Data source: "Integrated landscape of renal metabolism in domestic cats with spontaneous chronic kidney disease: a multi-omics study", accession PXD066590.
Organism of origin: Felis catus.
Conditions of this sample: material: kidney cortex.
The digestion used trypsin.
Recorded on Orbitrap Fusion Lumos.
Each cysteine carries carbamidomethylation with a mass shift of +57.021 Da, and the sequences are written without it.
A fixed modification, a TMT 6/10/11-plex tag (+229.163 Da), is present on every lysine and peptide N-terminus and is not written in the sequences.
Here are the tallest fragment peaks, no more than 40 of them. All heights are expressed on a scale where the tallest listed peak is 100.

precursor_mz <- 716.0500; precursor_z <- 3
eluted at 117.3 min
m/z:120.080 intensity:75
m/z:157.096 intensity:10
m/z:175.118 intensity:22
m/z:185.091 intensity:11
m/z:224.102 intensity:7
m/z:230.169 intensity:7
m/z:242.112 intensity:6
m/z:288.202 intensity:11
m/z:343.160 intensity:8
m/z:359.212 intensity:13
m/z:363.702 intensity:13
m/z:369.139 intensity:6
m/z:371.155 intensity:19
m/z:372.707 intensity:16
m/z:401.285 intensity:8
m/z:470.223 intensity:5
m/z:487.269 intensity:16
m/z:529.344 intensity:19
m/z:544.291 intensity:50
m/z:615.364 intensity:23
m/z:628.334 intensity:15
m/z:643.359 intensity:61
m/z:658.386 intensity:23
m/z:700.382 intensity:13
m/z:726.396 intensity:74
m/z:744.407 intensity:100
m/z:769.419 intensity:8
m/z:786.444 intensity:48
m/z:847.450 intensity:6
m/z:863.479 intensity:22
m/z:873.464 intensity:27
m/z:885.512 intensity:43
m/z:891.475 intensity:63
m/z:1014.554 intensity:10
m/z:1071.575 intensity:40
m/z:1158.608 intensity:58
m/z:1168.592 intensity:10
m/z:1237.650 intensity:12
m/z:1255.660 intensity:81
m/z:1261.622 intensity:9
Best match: EQGVTFPSGEVQEQLIR - 0.99
Mods: only the fixed ones
Molecular formula: C91[13C]4H153N24[15N]O31
Matched intensity: 93%
Bonds covered: 16 of 16
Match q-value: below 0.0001
Protein match: Fatty acid synthase (FASN, A0ABI7YDG3)
Order not fixed by the main ion series: none
Interpreted peaks: 744.407 [b5], 1255.660 [y11], 120.080 [imm(F)], 726.396 [b5-H2O], 891.475 [b6], 643.359 [b4], 1158.608 [y10], 544.291 [b3], 786.444 [y6], 885.512 [y7], 1071.575 [y9], 873.464 [b6-H2O], 615.364 [a4], 658.386 [y5], 175.118 [y1], 863.479 [a6], 529.344 [y4], 371.155 [int. PSGE], 487.269 [b2], 628.334 [y11²⁺], 359.212 [b1], 1237.650 [y11-H2O], 185.091 [int. PS], 288.202 [y2], 157.096 [int. GV], 1014.554 [y8], 1261.622 [b10], 401.285 [y3], 769.419 [y6-NH3], 224.102 [int. PSG-H2O], 230.169 [whole tag], 242.112 [int. PSG], 470.223 [int. PSGEV]